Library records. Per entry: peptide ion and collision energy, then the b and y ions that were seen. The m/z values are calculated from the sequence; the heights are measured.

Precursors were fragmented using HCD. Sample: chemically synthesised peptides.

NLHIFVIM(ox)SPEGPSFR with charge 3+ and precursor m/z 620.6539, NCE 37
| 175.119 | 1509 | (y1)
| 228.134 | 108 | (b2)
| 253.640 | 436 | (y4 2+)
| 322.187 | 440 | (y2)
| 365.193 | 5850 | (b3)
| 395.198 | 2690 | (y7 2+)
| 409.219 | 557 | (y3)
| 438.714 | 133 | (y8 2+)
| 478.277 | 4238 | (b4)
| 506.272 | 2214 | (y4)
| 563.294 | 10000 | (y5)
| 625.346 | 5571 | (b5)
| 692.336 | 4204 | (y6)
| 724.414 | 8159 | (b6)
| 789.389 | 9292 | (y7)
| 837.498 | 2537 | (b7)
| 876.421 | 5352 | (y8)
| 984.534 | 380 | (b8)
| 1023.456 | 582 | (y9)

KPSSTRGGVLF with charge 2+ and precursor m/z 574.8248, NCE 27
| 166.086 | 1395 | (y1)
| 226.155 | 2168 | (b2)
| 279.170 | 1165 | (y2)
| 313.187 | 126 | (b3)
| 357.698 | 95 | (b7 2+)
| 386.209 | 42 | (b8 2+)
| 400.219 | 95 | (b4)
| 435.743 | 1362 | (b9 2+)
| 462.251 | 52 | (y9 2+)
| 492.282 | 7368 | (y5)
| 492.285 | 7368 | (b10 2+)
| 510.777 | 6899 | (y10 2+)
| 648.383 | 115 | (y6)
| 657.368 | 146 | (b6)
| 714.389 | 94 | (b7)
| 749.430 | 293 | (y7)
| 771.411 | 95 | (b8)
| 836.462 | 855 | (y8)
| 870.479 | 767 | (b9)
| 923.495 | 3853 | (y9)
| 983.563 | 582 | (b10)
| 1020.547 | 10000 | (y10)

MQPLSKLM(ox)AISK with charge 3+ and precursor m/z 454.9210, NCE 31
| 147.113 | 4246 | (y1)
| 234.145 | 5698 | (y2)
| 260.106 | 4312 | (b2)
| 347.229 | 1462 | (y3)
| 403.744 | 589 | (y7 2+)
| 418.266 | 3118 | (y4)
| 447.260 | 1909 | (y8 2+)
| 473.248 | 231 | (b8 2+)
| 503.802 | 1853 | (y9 2+)
| 552.328 | 10000 | (y10 2+)
| 565.301 | 869 | (y5)
| 565.309 | 869 | (b10 2+)
| 678.385 | 1549 | (y6)
| 806.480 | 1331 | (y7)
| 893.512 | 3728 | (y8)
| 1006.597 | 902 | (y9)

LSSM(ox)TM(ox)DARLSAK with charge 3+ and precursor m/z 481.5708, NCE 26
| 147.113 | 637 | (y1)
| 201.123 | 3574 | (b2)
| 218.150 | 257 | (y2)
| 287.687 | 28 | (y5 2+)
| 288.155 | 70 | (b3)
| 305.182 | 147 | (y3)
| 323.206 | 3911 | (y6 2+)
| 380.719 | 116 | (y7 2+)
| 418.266 | 102 | (y4)
| 435.191 | 93 | (b4)
| 454.237 | 640 | (y8 2+)
| 504.761 | 1510 | (y9 2+)
| 513.223 | 77 | (b9 2+)
| 536.238 | 23 | (b5)
| 569.765 | 80 | (b10 2+)
| 574.367 | 61 | (y5)
| 578.278 | 1058 | (y10 2+)
| 613.281 | 313 | (b11 2+)
| 621.794 | 8984 | (y11 2+)
| 645.404 | 243 | (y6)
| 648.800 | 82 | (b12 2+)
| 665.310 | 10000 | (y12 2+)
| 760.431 | 79 | (y7)
| 798.301 | 170 | (b7)
| 907.467 | 68 | (y8)
| 1008.514 | 128 | (y9)
| 1025.439 | 45 | (b9)

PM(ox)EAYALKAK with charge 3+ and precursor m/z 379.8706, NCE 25
| 147.113 | 985 | (y1)
| 173.626 | 214 | (y3 2+)
| 218.150 | 2915 | (y2)
| 230.168 | 1702 | (y4 2+)
| 245.095 | 1973 | (b2)
| 265.687 | 1932 | (y5 2+)
| 346.245 | 4426 | (y3)
| 347.218 | 627 | (y6 2+)
| 374.138 | 3416 | (b3)
| 382.737 | 345 | (y7 2+)
| 445.175 | 10000 | (b4)
| 447.258 | 632 | (y8 2+)
| 459.329 | 7139 | (y4)
| 496.250 | 352 | (b9 2+)
| 520.776 | 1401 | (y9 2+)
| 530.366 | 6196 | (y5)
| 608.238 | 3752 | (b5)
| 679.276 | 1681 | (b6)
| 693.429 | 974 | (y6)
| 764.466 | 620 | (y7)
| 792.360 | 260 | (b7)
| 893.509 | 88 | (y8)

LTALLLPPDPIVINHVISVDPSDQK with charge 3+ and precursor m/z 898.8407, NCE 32
| 147.113 | 172 | (y1)
| 215.139 | 463 | (b2)
| 275.171 | 1707 | (y2)
| 286.176 | 3357 | (b3)
| 390.198 | 475 | (y3)
| 399.260 | 5142 | (b4)
| 477.230 | 284 | (y4)
| 512.344 | 4141 | (b5)
| 574.283 | 10000 | (y5)
| 612.815 | 54 | (y11 2+)
| 625.428 | 872 | (b6)
| 689.310 | 1211 | (y6)
| 726.378 | 79 | (y13 2+)
| 775.912 | 134 | (y14 2+)
| 788.378 | 276 | (y7)
| 875.411 | 1259 | (y8)
| 880.981 | 1420 | (y16 2+)
| 938.494 | 260 | (y17 2+)
| 987.021 | 717 | (y18 2+)
| 988.495 | 1085 | (y9)
| 1035.547 | 9351 | (y19 2+)
| 1087.563 | 469 | (y10)
| 1092.089 | 578 | (y20 2+)
| 1148.631 | 69 | (y21 2+)
| 1224.622 | 385 | (y11)
| 1338.665 | 470 | (y12)
| 1451.749 | 322 | (y13)
| 1550.817 | 186 | (y14)
| 1760.954 | 380 | (y16)
| 1875.981 | 50 | (y17)
| 1973.034 | 139 | (y18)

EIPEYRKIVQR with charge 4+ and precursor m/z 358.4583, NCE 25
| 175.119 | 378 | (y1)
| 243.134 | 36 | (b2)
| 258.169 | 54 | (y4 2+)
| 303.178 | 234 | (y2)
| 321.535 | 166 | (y7 3+)
| 364.549 | 381 | (y8 3+)
| 376.885 | 40 | (b9 3+)
| 396.900 | 10000 | (y9 3+)
| 400.267 | 35 | (y6 2+)
| 402.246 | 382 | (y3)
| 481.798 | 1571 | (y7 2+)
| 515.330 | 146 | (y4)
| 546.320 | 2766 | (y8 2+)
| 594.846 | 70 | (y9 2+)
| 643.425 | 51 | (y5)

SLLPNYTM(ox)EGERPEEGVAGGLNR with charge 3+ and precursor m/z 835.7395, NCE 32
| 175.119 | 1165 | (y1)
| 201.123 | 5952 | (b2)
| 314.207 | 781 | (b3)
| 587.326 | 619 | (y6)
| 627.831 | 1035 | (y12 2+)
| 720.863 | 1678 | (y14 2+)
| 743.416 | 833 | (y8)
| 785.384 | 1202 | (y15 2+)
| 817.380 | 378 | (b14 2+)
| 858.902 | 1355 | (y16 2+)
| 872.458 | 314 | (y9)
| 909.426 | 3540 | (y17 2+)
| 990.958 | 3042 | (y18 2+)
| 1047.979 | 2883 | (y19 2+)
| 1065.492 | 2012 | (b9)
| 1096.505 | 10000 | (y20 2+)
| 1098.554 | 994 | (y11)
| 1153.047 | 906 | (y21 2+)